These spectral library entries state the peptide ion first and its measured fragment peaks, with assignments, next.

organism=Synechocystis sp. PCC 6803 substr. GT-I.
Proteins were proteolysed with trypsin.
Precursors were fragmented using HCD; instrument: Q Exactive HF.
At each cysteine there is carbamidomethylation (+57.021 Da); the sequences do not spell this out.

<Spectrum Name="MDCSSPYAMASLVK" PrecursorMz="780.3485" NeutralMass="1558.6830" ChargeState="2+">
<mz_array>133.043 133.061 147.113 157.061 201.069 210.026 219.080 230.059 245.113 246.181 247.075 248.069 264.102 276.065 316.096 317.091 332.160 335.102 379.110 385.117 403.128 407.105 432.118 446.297 490.268 517.335 524.778 563.158 621.270 648.374 716.345 719.412 734.355 833.419 882.475 979.529 1066.560 1153.593 1313.626 1428.649</mz_array>
<intensity_array>330 46 83 47 57 204 85 46 120 64 197 94 49 120 61 94 55 57 77 84 109 264 61 111 65 116 49 48 56 123 78 139 53 56 89 1000 278 254 70 58</intensity_array>
<ann>"imm C(cam)" "" "y1" "" "" "" "a2" "int CS-18" "" "y2" "b2" "int CS" "" "int DC" "" "int CSS-18" "int PYA" "int CSS" "a3" "" "" "b3" "" "y4" "y9^2" "y5" "y10-18^2" "b5-18" "int PYAMAS" "y6" "" "y7" "" "" "y8" "y9" "y10" "y11" "y12" "y13"</ann>
</Spectrum>
Conf.: 0.99

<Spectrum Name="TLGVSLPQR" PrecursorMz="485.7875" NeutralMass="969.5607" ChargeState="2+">
<mz_array>70.066 72.082 74.061 84.045 86.097 101.071 102.055 129.102 153.103 175.119 181.097 187.144 199.108 209.739 209.752 215.139 243.134 264.135 266.114 272.161 292.129 310.140 343.234 383.204 400.231 417.246 443.237 443.739 476.254 513.316 546.288 600.347 613.319 659.373 660.376 699.416 756.437 788.415 789.419 886.471</mz_array>
<intensity_array>121 109 67 181 100 47 27 48 69 143 49 1000 28 109 37 260 32 38 49 219 48 326 37 46 126 41 32 55 34 46 57 330 67 189 206 49 543 29 42 37</intensity_array>
<ann>"imm P" "imm V" "a1" "imm Q-17" "imm L/I" "imm Q" "" "" "" "y1" "" "a2" "" "" "" "b2" "" "" "" "b3" "" "" "" "y3-17" "y3" "" "" "" "" "y4" "" "y5" "" "" "" "y6" "y7" "" "" ""</ann>
</Spectrum>
Conf.: 0.99

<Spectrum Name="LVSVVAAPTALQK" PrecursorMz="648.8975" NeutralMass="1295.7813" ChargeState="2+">
<mz_array>159.113 183.113 185.165 187.108 200.140 201.124 213.160 228.135 229.118 242.150 268.166 275.171 282.181 286.176 300.192 332.193 381.250 399.261 445.277 469.774 511.288 516.314 567.289 629.398 657.393 700.435 728.430 799.468 811.467 828.494 881.426 882.429 898.536 939.527 956.553 997.604 1067.492 1068.493 1069.633 1084.635</mz_array>
<intensity_array>209 152 1000 246 546 430 631 245 301 274 112 147 472 198 326 183 402 146 134 172 115 276 185 178 817 328 528 852 172 375 184 206 702 178 170 124 318 408 172 576</intensity_array>
<ann>"int VS-28" "" "a2" "int VS" "" "" "b2" "" "" "int LQ" "int VSV-18" "y2" "b3-18" "int VSV" "b3" "" "b4-18" "b4" "" "" "int PTALQ" "" "" "" "y6" "" "y7" "y8" "" "" "" "" "y9" "" "" "y10" "" "" "" "y11"</ann>
</Spectrum>
Conf.: 0.99